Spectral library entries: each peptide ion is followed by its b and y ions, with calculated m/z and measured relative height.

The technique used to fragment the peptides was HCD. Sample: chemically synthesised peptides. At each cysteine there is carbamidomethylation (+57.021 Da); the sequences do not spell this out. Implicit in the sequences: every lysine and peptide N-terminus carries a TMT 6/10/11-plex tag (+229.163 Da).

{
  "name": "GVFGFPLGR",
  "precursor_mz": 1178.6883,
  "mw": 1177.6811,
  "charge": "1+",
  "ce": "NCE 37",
  "m_z": [175.119,232.140,287.192,386.260,442.277,533.328,589.346,590.350,646.367,737.418,793.436,834.471,892.504,947.555,1004.577],
  "i": [14,4,22,45,28,40,9,100,9,98,6,8,3,19,16],
  "ann": ["y1","y2","b1","b2","y4","b3","y5","b4","y6","b5","y7","b6","y8","b7","b8"]
}

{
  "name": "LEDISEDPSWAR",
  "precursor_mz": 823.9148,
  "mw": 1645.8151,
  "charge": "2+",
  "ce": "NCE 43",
  "m_z": [175.119,246.156,343.254,432.235,472.297,519.267,587.324,616.320,700.408,731.347,787.440,916.482,947.422,1031.509,1060.506],
  "i": [26,5,13,3,10,2,44,100,7,1,5,3,1,14,2],
  "ann": ["y1","y2","b1","y3","b2","y4","b3","y5","b4","y6","b5","b6","y8","b7","y9"]
}

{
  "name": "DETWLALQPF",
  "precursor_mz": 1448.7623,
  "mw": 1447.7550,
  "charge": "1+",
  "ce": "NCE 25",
  "m_z": [263.139,345.197,474.240,575.287,761.367,874.451,945.488,1058.572,1186.631,1283.683],
  "i": [1,2,3,5,13,32,40,49,100,1],
  "ann": ["y2","b1","b2","b3","b4","b5","b6","b7","b8","b9"]
}

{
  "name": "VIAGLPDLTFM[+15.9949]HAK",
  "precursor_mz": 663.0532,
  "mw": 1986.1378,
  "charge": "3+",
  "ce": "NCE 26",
  "m_z": [292.690,329.239,366.207,376.276,439.741,447.313,490.265,546.807,584.372,652.847,683.465,895.545],
  "i": [60,20,40,40,40,60,20,100,60,20,60,40],
  "ann": ["y3 2+","b1","y4 2+","y1","y5 2+","y2","y6 2+","y7 2+","y3","y9 2+","b5","b7"]
}

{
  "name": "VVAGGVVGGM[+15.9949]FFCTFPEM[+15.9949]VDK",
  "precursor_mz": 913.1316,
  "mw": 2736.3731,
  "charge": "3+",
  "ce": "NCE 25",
  "m_z": [329.239,376.276,428.307,482.255,491.303,499.344,555.789,556.366,590.371,686.328,712.456,737.406,811.524,866.449,868.545,925.567,963.502,1072.602,1110.570,1211.618,1219.671,1366.739,1371.649,1518.717,1526.770,1627.817,1774.886],
  "i": [2,13,3,49,11,3,15,2,6,3,17,5,28,3,8,7,100,18,17,12,15,10,17,3,2,3,6],
  "ann": ["b1","y1","b2","y6 2+","y2","b3","y7 2+","b4","y3","y9 2+","b6","y4","b7","y5","b8","b9","y6","b10","y7","y8","b11","b12","y9","y10","b13","b14","b15"]
}

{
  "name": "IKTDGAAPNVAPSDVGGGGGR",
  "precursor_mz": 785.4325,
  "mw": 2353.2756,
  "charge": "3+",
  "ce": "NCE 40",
  "m_z": [175.119,232.140,289.162,343.254,346.183,350.760,401.284,403.205,429.707,458.797,460.226,487.308,522.826,558.345,559.295,606.871,663.893,674.322,700.512,713.427,748.945,761.354,801.560,858.406,916.587,929.444,973.608,1028.512,1044.645,1115.682,1142.555,1239.608,1310.645,1326.778,1425.847,1438.703],
  "i": [10,1,2,9,3,4,3,6,4,77,25,33,73,78,95,11,73,12,7,7,2,19,3,100,20,39,13,11,34,25,8,19,3,7,2,6],
  "ann": ["y1","y2","y3","b1","y4","b2 2+","b3 2+","y5","y10 2+","b4 2+","y6","b5 2+","b6 2+","b7 2+","y7","b8 2+","b9 2+","y8","b2","b10 2+","b11 2+","y9","b3","y10","b4","y11","b5","y12","b6","b7","y13","y14","y15","b9","b10","y17"]
}

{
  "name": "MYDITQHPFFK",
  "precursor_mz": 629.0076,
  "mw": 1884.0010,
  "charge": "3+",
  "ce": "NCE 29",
  "m_z": [376.276,384.236,452.766,523.344,559.779,623.861,639.301,670.413,752.385,767.465,853.433,981.491,1118.550],
  "i": [12,47,12,24,53,18,18,18,12,100,6,35,6],
  "ann": ["y1","y4 2+","y5 2+","y2","b7 2+","y8 2+","b3","y3","b4","y4","b5","b6","b7"]
}

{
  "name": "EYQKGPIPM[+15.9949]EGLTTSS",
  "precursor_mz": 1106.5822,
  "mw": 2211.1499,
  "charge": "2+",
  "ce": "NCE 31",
  "m_z": [193.082,294.130,359.213,395.177,522.276,650.335,686.405,694.325,759.923,824.444,852.955,909.497,938.414,960.021,1007.593,1010.545,1054.061,1064.614,1148.550,1161.667,1205.572,1274.751,1518.839,1562.830,1647.882,1817.987],
  "i": [2,2,10,2,6,9,3,3,8,25,15,36,52,28,23,15,12,12,2,4,5,100,2,2,1,1],
  "ann": ["y2","y3","b1","y4","b2","b3","b8 2+","y7","b9 2+","b10 2+","b11 2+","b12 2+","y9","b13 2+","b4","b14 2+","b15 2+","b5","y11","b6","y12","b7","b9","y13","b10","b12"]
}

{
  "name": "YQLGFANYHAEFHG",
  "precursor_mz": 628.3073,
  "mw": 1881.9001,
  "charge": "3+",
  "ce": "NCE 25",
  "m_z": [213.098,349.156,360.167,430.688,487.709,489.209,521.292,523.228,560.246,634.376,662.338,691.398,697.305,762.378,835.912,838.466,860.369,909.503,974.411,1023.546,1045.449,1186.609],
  "i": [31,47,24,22,40,12,20,26,56,23,27,81,51,93,100,49,27,28,31,34,13,20],
  "ann": ["y2","y6 2+","y3","y7 2+","y8 2+","y4","b2","y9 2+","y5","b3","b9 2+","b4","y6","b11 2+","b12 2+","b5","y7","b6","y8","b7","y9","b8"]
}

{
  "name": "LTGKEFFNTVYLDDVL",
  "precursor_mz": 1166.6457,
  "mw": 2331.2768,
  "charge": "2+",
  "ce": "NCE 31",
  "m_z": [231.170,343.254,444.302,698.405,737.372,748.929,798.464,858.581,879.995,936.537,987.624,994.051,1051.564,1101.098,1134.692,1281.761,1395.804,1496.851,1595.920,1758.983],
  "i": [1,6,2,14,2,41,71,2,66,24,4,40,100,23,3,3,3,4,5,2],
  "ann": ["y2","b1","b2","b8 2+","y6","b9 2+","b10 2+","b4","b11 2+","b12 2+","b5","b13 2+","b14 2+","b15 2+","b6","b7","b8","b9","b10","b11"]
}

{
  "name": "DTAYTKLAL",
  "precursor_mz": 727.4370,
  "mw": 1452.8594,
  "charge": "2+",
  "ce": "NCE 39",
  "m_z": [345.197,446.245,517.282,569.829,626.371,661.890,673.481,680.345,774.529,781.393,937.592,1008.629,1109.677],
  "i": [80,51,64,100,83,42,22,66,25,33,17,9,21],
  "ann": ["b1","b2","b3","b6 2+","b7 2+","b8 2+","y4","b4","y5","b5","y6","y7","y8"]
}

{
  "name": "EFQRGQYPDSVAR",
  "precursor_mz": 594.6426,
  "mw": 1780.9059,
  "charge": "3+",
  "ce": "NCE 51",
  "m_z": [175.119,246.156,322.672,345.224,359.213,395.724,424.235,432.257,488.264,506.281,547.283,569.796,618.322,634.340,644.336,675.836,719.352,807.400,847.462,935.458,992.480,1350.664],
  "i": [100,13,1,5,67,5,6,67,16,37,15,5,5,24,23,15,2,5,8,2,10,1],
  "ann": ["y1","y2","y6 2+","y3","b1","b4 2+","b5 2+","y4","b6 2+","b2","y5","b7 2+","b8 2+","b3","y6","b9 2+","b10 2+","y7","b5","y8","y9","b9"]
}